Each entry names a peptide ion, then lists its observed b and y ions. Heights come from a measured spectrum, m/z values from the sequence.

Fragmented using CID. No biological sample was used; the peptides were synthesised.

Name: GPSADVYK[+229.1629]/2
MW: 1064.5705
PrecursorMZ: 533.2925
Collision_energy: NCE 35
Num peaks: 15
242.114 40 b3
313.151 80 b4
376.276 629 y1
377.221 120 y4(2+)
412.739 60 y5(2+)
428.178 260 b5
456.255 60 y6(2+)
504.782 500 y7(2+)
527.246 649 b6
539.339 999 y2
638.407 330 y3
690.309 230 b7
753.434 310 y4
824.472 130 y5
911.504 80 y6

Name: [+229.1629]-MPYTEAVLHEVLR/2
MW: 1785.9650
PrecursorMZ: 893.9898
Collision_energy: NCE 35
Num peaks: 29
361.211 310 b1
387.271 40 y3
458.263 10 b2
516.314 30 y4
583.830 20 y10(2+)
621.327 30 b3
636.336 60 b9(2+)
653.373 90 y5
665.362 10 y11(2+)
700.858 240 b10(2+)
713.888 130 y12(2+)
722.374 40 b4
750.392 170 b11(2+)
766.457 110 y6
806.934 60 b12(2+)
851.417 120 b5
865.525 100 y7
922.454 70 b6
936.562 160 y8
1021.523 120 b7
1065.605 80 y9
1134.607 130 b8
1166.653 90 y10
1271.666 30 b9
1329.716 30 y11
1400.708 50 b10
1426.769 999 y12
1499.777 20 b11
1612.861 50 b12

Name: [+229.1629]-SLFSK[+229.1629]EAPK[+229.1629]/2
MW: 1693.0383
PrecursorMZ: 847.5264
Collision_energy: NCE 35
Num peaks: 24
317.202 70 b1
376.276 280 y1
430.286 120 b2
473.328 999 y2
511.326 20 b5(2+)
515.837 40 y5(2+)
544.366 400 y3
559.353 100 y6(2+)
575.847 160 b6(2+)
577.355 160 b3
611.366 230 b7(2+)
632.887 100 y7(2+)
659.892 40 b8(2+)
664.387 70 b4
673.408 140 y4
689.429 200 y8(2+)
1021.645 140 b5
1030.666 80 y5
1117.698 180 y6
1150.687 649 b6
1221.724 679 b7
1264.767 140 y7
1318.777 30 b8
1377.851 60 y8

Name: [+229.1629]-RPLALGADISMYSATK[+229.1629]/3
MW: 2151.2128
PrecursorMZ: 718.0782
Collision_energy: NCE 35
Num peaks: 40
376.276 320 y1
386.271 50 b1
390.768 50 b5(2+)
399.732 10 y5(2+)
419.279 20 b6(2+)
454.798 60 b7(2+)
465.252 20 y6(2+)
477.323 599 y2
508.768 20 y7(2+)
512.311 999 b8(2+)
548.361 470 y3
565.310 10 y8(2+)
568.853 380 b9(2+)
596.408 30 b3
612.369 849 b10(2+)
622.823 30 y9(2+)
635.393 919 y4
658.342 60 y10(2+)
667.445 70 b4
677.889 939 b11(2+)
686.853 140 y11(2+)
743.395 10 y12(2+)
759.421 929 b12(2+)
780.529 90 b5
798.456 609 y5
802.937 689 b13(2+)
835.455 30 y14(2+)
837.551 30 b6
838.456 460 b14(2+)
883.982 30 y15(2+)
888.979 310 b15(2+)
908.588 40 b7
929.496 170 y6
1016.528 250 y7
1023.615 110 b8
1129.612 240 y8
1136.699 70 b9
1223.731 50 b10
1244.639 20 y9
1354.771 60 b11

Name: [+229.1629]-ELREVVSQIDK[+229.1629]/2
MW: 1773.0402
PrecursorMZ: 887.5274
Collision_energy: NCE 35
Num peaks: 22
359.213 30 b1
376.276 599 y1
491.303 70 y2
585.838 30 b8(2+)
604.387 40 y3
628.398 50 b3
699.893 350 b10(2+)
708.425 999 y10(2+)
732.445 40 y4
757.441 40 b4
819.477 110 y5
856.509 240 b5
918.546 50 y6
955.577 90 b6
1017.614 50 y7
1042.609 20 b7
1146.657 70 y8
1170.668 40 b8
1283.752 60 b9
1302.758 20 y9
1398.779 939 b10
1415.842 20 y10

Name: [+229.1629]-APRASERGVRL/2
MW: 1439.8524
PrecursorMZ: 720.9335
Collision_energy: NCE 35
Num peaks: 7
444.293 20 y4
577.336 20 b9(2+)
600.394 30 y5
625.398 70 b4
655.386 999 b10(2+)
841.473 40 b6
997.574 10 b7

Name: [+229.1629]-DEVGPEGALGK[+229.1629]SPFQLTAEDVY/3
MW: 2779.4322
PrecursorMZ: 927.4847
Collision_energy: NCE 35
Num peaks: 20
573.308 59 b3
756.427 940 b11(2+)
799.943 529 b12(2+)
813.932 59 y12(2+)
842.443 118 y13(2+)
848.470 999 b13(2+)
898.985 118 y14(2+)
913.446 176 b7
984.484 176 b8
986.033 176 b15(2+)
1042.575 411 b16(2+)
1093.099 294 b17(2+)
1097.568 118 b9
1104.573 294 y19(2+)
1128.617 235 b18(2+)
1182.568 118 y10
1193.139 176 b19(2+)
1250.652 176 b20(2+)
1269.600 59 y11
1695.932 59 b13

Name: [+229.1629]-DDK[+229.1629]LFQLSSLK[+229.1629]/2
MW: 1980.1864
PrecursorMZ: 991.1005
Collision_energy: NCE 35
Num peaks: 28
345.197 50 b1
376.276 140 y1
460.224 110 b2
489.360 60 y2
539.321 10 b5(2+)
576.392 100 y3
603.350 40 b6(2+)
659.892 30 b7(2+)
663.424 180 y4
703.408 30 b8(2+)
746.924 50 b9(2+)
761.492 999 y9(2+)
776.508 140 y5
803.466 20 b10(2+)
817.482 100 b3
819.006 799 y10(2+)
904.567 160 y6
930.566 120 b4
1051.635 170 y7
1077.635 110 b5
1164.719 110 y8
1205.693 150 b6
1318.777 130 b7
1405.809 50 b8
1492.841 30 b9
1521.977 120 y9
1605.925 60 b10
1637.004 50 y10

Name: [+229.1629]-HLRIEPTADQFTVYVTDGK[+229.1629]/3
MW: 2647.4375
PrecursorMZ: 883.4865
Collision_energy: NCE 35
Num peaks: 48
318.711 13 b3(2+)
367.229 25 b1
375.253 13 b4(2+)
376.276 202 y1
433.297 493 y2
439.774 76 b5(2+)
456.255 38 y6(2+)
480.313 25 b2
488.301 25 b6(2+)
505.790 25 y7(2+)
538.824 13 b7(2+)
548.324 228 y3
556.313 13 y8(2+)
574.343 63 b8(2+)
629.848 25 y9(2+)
631.856 480 b9(2+)
636.414 63 b3
649.372 683 y4
693.877 25 y10(2+)
695.886 329 b10(2+)
748.440 480 y5
749.498 215 b4
751.390 63 y11(2+)
769.420 443 b11(2+)
786.909 38 y12(2+)
819.944 443 b12(2+)
837.433 38 y13(2+)
869.478 228 b13(2+)
911.504 594 y6
951.010 999 b14(2+)
975.594 25 b6
1000.544 734 b15(2+)
1007.023 38 y16(2+)
1010.572 164 y7
1051.068 190 b16(2+)
1076.641 25 b7
1085.073 13 y17(2+)
1108.581 519 b17(2+)
1111.620 139 y8
1137.092 114 b18(2+)
1141.615 51 y18(2+)
1147.678 38 b8
1258.688 38 y9
1262.705 76 b9
1386.747 101 y10
1390.764 63 b10
1537.832 63 b11
1770.911 25 y14

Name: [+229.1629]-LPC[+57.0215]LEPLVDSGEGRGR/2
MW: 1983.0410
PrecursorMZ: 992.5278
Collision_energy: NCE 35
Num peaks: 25
343.254 110 b1
445.263 100 y4
571.799 30 y11(2+)
574.306 10 y5
600.338 40 b3
713.422 60 b4
718.359 759 y7
821.404 320 y15(2+)
833.386 40 y8
842.464 420 b5
876.961 30 b14(2+)
905.472 110 b15(2+)
939.517 150 b6
1052.601 30 b7
1142.591 200 y11
1151.670 50 b8
1266.697 999 b9
1271.634 30 y12
1353.729 20 b10
1384.718 20 y13
1410.750 20 b11
1539.793 130 b12
1641.801 130 y15
1752.915 30 b14
1809.937 50 b15

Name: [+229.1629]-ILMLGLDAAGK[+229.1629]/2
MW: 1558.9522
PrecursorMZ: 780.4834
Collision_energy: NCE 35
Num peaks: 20
343.254 340 b1
376.276 110 y1
433.297 260 y2
456.338 480 b2
504.334 190 y3
575.371 999 y4
587.379 689 b3
690.398 360 y5
700.463 549 b4
757.484 340 b5
803.482 160 y6
860.504 869 y7
870.568 220 b6
973.588 440 y8
985.595 769 b7
1056.632 170 b8
1104.628 370 y9
1127.670 140 b9
1184.691 60 b10
1217.713 430 y10

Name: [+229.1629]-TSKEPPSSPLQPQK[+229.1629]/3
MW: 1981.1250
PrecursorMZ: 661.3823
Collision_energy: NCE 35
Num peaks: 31
301.197 110 y3(2+)
331.218 10 b1
365.226 30 y4(2+)
376.276 90 y1
386.724 10 b5(2+)
435.250 10 b6(2+)
470.295 190 y6(2+)
478.766 20 b7(2+)
504.334 60 y2
513.811 40 y7(2+)
522.282 150 b8(2+)
546.345 30 b3
570.809 50 b9(2+)
601.387 999 y3
627.351 190 b10(2+)
654.380 190 y10(2+)
675.387 140 b4
691.380 809 b11(2+)
718.901 10 y11(2+)
729.446 70 y4
739.906 30 b12(2+)
772.440 10 b5
803.936 40 b13(2+)
842.530 30 y5
869.493 20 b6
939.582 70 y6
956.525 40 b7
1026.615 20 y7
1043.557 160 b8
1253.694 40 b10
1381.752 60 b11